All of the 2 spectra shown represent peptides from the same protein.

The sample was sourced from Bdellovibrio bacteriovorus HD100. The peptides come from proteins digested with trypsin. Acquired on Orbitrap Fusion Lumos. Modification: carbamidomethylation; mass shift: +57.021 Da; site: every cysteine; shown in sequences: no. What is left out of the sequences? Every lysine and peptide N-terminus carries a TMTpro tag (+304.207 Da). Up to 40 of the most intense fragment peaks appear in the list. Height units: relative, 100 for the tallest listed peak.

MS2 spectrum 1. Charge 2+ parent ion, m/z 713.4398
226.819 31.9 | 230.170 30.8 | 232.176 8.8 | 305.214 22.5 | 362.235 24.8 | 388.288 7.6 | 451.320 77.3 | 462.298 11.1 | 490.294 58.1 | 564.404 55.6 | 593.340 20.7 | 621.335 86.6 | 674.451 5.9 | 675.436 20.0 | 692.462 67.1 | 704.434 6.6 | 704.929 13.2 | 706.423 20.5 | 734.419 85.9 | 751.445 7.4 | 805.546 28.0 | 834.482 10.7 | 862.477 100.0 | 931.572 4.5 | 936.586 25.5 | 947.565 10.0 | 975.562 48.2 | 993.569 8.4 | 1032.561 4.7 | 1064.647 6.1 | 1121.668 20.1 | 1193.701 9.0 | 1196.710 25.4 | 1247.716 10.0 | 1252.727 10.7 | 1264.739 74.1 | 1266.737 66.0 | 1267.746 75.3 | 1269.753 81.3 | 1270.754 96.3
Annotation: 451.320 y1 +K, 564.404 y2 +L, 692.462 y3 +Q, 805.546 y4 +I, 936.586 y5 +M, 1064.647 y6 +Q, 362.235 b1 +G, 490.294 b2 +Q, 621.335 b3 +M, 734.419 b4 +I, 862.477 b5 +Q, 975.562 b6 +L, 674.451 y3-18, 675.436 y3-17, 462.298 a2, 593.340 a3, 706.423 a4, 834.482 a5, 947.565 a6, 704.434 precursor-18^2+, 704.929 precursor-17^2+, 305.214 whole tag
Sequence: GQMIQLK
Est. probability: 99%

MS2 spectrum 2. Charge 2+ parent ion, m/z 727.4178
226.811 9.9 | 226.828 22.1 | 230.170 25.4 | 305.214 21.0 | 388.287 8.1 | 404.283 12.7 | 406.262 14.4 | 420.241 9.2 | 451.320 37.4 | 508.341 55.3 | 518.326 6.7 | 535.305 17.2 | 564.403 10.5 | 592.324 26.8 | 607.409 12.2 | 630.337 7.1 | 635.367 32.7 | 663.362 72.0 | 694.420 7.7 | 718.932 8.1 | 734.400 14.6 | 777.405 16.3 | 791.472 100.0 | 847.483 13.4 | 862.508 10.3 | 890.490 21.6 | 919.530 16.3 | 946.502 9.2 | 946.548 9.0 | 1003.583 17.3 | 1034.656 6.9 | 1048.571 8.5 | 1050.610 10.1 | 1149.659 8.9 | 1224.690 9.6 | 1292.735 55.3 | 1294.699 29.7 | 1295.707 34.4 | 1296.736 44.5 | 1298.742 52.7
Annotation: 451.320 y1 +K, 508.341 y2 +G, 694.420 y3 +W, 791.472 y4 +P, 862.508 y5 +A, 919.530 y6 +G, 1048.571 y7 +E, 406.262 b1 +T, 535.305 b2 +E, 592.324 b3 +G, 663.362 b4 +A, 946.502 b6 +PW, 635.367 a4, 305.214 whole tag
Sequence: TEGAPWGK
Est. probability: 99%
Another precursor seems to contribute: VNSELVGK, charge 2, m/z 727.45; its peaks: 518.326 b2, 607.409 y3, 734.400 b4, 847.483 b5, 946.548 b6, 1050.610 y7

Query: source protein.
ABC-type Dipeptide transport protein, periplasmic (dppA, Q6MQU9).

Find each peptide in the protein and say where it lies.
GQMIQLK (202-208), TEGAPWGK (264-271).

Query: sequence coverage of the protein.
The peptides cover 15 of the 540 residues, i.e. 3%.